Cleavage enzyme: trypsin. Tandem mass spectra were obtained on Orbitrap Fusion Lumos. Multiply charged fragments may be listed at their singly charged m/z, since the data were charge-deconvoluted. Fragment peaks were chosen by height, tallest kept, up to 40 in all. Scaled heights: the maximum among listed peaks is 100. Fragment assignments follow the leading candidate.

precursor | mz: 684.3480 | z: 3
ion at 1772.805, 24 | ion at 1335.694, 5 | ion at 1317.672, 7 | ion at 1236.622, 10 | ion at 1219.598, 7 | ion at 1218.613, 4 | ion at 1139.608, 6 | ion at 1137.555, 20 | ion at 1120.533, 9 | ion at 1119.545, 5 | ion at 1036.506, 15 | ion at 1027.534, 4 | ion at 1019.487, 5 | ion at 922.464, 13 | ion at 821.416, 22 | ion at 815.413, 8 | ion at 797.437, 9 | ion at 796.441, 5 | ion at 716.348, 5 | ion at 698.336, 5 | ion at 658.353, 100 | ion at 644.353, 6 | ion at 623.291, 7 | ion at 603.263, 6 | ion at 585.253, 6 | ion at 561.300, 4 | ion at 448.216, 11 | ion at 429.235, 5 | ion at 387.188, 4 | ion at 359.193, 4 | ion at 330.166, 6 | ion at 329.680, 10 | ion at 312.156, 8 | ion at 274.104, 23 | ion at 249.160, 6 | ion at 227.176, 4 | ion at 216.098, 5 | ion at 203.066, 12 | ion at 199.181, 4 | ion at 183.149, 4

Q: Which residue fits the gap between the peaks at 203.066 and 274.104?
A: The separation is 71.038, consistent with alanine (A) at residue mass 71.037.

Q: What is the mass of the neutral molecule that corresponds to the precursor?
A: It comes to 2050.022 Da, via (m/z − 1.00728) × 3.

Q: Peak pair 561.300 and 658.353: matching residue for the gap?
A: Spacing 97.053 -> proline (P), residue mass 97.053.

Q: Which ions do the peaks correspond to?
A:
| m/z | ion |
|---|---|
| 448.22 | y4 |
| 561.30 | y5 +I |
| 658.35 | y6 +P |
| 329.68 | y6^2 |
| 821.42 | y7 +Y |
| 922.46 | y8 +T |
| 1036.51 | y9 +N |
| 1137.56 | y10 +T |
| 1236.62 | y11 +V |
| 1335.69 | y12 +V |
| 203.07 | b2 +SD |
| 274.10 | b3 +A |
| 387.19 | b4 +I |
| 603.26 | b6 +DT |
| 716.35 | b7 +I |
| 815.41 | b8 +V |
| 216.10 | y4-17^2 |
| 1019.49 | y9-17 |
| 1119.55 | y10-18 |
| 1120.53 | y10-17 |
| 1218.61 | y11-18 |
| 1219.60 | y11-17 |
| 1317.67 | y12-18 |
| 585.25 | b6-18 |
| 698.34 | b7-18 |
| 359.19 | a4 |
| 312.16 | int IDT-18 |
| 330.17 | int IDT |
| 429.24 | int DTIV |

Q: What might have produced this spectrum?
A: SDAIDTIVVTNTYPISGER
Confidence: secure
Alternatives: none